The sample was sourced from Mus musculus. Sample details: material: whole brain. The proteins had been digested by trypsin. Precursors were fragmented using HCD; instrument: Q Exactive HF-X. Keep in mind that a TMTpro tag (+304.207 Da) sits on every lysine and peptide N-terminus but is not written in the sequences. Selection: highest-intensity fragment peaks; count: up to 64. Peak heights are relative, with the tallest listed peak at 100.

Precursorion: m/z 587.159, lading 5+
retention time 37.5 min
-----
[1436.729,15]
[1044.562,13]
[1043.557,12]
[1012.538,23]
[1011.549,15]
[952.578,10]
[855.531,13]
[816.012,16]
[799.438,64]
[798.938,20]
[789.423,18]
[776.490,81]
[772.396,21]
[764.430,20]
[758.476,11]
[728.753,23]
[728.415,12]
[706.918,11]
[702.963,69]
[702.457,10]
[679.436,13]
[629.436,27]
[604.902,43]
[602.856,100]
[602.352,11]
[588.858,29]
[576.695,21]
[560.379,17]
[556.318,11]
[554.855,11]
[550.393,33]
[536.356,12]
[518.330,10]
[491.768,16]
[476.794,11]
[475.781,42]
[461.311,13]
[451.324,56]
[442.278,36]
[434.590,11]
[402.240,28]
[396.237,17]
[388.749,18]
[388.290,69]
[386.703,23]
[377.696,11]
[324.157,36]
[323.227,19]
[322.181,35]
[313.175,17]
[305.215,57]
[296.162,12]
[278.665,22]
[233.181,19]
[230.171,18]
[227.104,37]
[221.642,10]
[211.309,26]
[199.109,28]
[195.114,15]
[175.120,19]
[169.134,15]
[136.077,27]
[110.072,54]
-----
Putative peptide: HNSEKPPEPVKPEVK - near certain, 99%
Chemical formula: C108[13C]28H223N25[15N]8O36
Theoretical neutral mass: 2930.7336 Da
Share of listed intensity explained: 60%
Bond coverage: 12 of 14
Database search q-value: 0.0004
Taxon: Mus musculus
Peak labels: 110.072 (immonium H) | 195.114 (internal-PP) | 199.109 (internal-PE-CO) | 221.642 (b_1²⁺) | 227.104 (internal-PE) | 278.665 (b_2²⁺) | 305.215 (whole tag) | 313.175 (b_3-H2O²⁺) | 322.181 (b_3²⁺) | 324.157 (internal-PPE) | 377.696 (b_4-H2O²⁺) | 386.703 (b_4²⁺) | 388.749 (y_4²⁺) | 402.240 (b_5³⁺) | 434.590 (b_6³⁺) | 442.278 (b_1) | 451.324 (y_1) | 550.393 (y_2) | 556.318 (b_2) | 576.695 (y_10³⁺) | 602.856 (b_5²⁺) | 604.902 (y_5²⁺) | 629.436 (internal-PVK) | 679.436 (y_3) | 702.963 (y_7²⁺) | 758.476 (y_4-H2O) | 764.430 (b_8²⁺) | 772.396 (b_4) | 776.490 (y_4) | 816.012 (y_9²⁺) | 855.531 (y_10-H2O²⁺)